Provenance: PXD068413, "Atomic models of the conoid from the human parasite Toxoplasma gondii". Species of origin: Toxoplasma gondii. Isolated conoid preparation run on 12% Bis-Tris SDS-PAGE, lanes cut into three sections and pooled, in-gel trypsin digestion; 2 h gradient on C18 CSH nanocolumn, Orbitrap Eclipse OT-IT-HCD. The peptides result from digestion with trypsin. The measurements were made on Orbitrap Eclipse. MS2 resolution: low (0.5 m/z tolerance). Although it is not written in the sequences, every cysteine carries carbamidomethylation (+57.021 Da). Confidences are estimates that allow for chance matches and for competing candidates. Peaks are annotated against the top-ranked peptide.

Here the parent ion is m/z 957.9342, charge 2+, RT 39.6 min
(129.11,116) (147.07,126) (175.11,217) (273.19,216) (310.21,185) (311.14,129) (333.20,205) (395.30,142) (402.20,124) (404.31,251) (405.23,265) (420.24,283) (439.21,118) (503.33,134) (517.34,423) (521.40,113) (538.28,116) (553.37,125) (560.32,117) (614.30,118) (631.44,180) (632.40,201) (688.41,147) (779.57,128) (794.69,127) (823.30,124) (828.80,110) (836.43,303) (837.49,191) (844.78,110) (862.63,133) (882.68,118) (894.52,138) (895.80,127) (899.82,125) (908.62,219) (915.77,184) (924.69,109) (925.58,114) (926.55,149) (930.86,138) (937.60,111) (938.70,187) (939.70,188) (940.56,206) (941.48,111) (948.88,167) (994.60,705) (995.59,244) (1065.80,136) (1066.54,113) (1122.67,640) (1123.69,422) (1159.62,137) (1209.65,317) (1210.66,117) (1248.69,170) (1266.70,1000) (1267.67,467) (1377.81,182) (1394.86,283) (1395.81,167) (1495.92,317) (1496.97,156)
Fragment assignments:
y1	175.11
y3	333.20
y4	404.31
y5	517.34
y6	632.40
y7	779.57
y8	836.43
y9	937.60
y10	994.60
y12	1122.67
y13	1209.65
y14	1266.70
y15	1394.86
y16	1495.92
b3	273.19
b4	420.24
b5	521.40
y14-H2O	1248.69
b4-H2O	402.20
b5-H2O	503.33
b7-H2O	688.41
precursor-H2O++	948.88
y8 13C	837.49
y10 13C	995.59
y12 13C	1123.69
y13 13C	1210.66
y14 13C	1267.67
y15 13C	1395.81
y16 13C	1496.97
Proposed peptide: SGQM(+15.99)TQGSGAGTGFDIASAR
Certainty: 99%
PTMs: oxidation on M4
Calculated monoisotopic mass: 1913.8538 Da
Backbone bonds with an ion: 15 of 19
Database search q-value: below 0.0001
Observed mass: 1913.854 Da
Residues whose order the peaks leave open: S1-Q3, G9-A10, S18-A19